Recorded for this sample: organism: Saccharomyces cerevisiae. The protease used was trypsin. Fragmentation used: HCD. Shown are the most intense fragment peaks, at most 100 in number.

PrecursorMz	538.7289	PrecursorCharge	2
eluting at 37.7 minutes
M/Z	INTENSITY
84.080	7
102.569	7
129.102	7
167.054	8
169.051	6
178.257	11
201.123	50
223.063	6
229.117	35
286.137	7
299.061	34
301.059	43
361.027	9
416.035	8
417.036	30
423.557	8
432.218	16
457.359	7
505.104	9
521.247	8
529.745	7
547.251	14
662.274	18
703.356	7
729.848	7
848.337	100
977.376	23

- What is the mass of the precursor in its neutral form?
  The m/z less the proton mass (1.00728), all multiplied by 2, is 1075.443 Da.

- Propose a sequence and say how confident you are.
    VEGEDDGAER (prob. 99%)

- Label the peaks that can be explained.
  a2 201.123, b2 229.117, b3 286.137, y4 432.218, y5 547.251, y6 662.274, y8 848.337, y9 977.376

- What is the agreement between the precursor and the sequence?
  The deviation from the calculated m/z of 538.7282 is +1.3 ppm.

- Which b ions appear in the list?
  b2 and b3.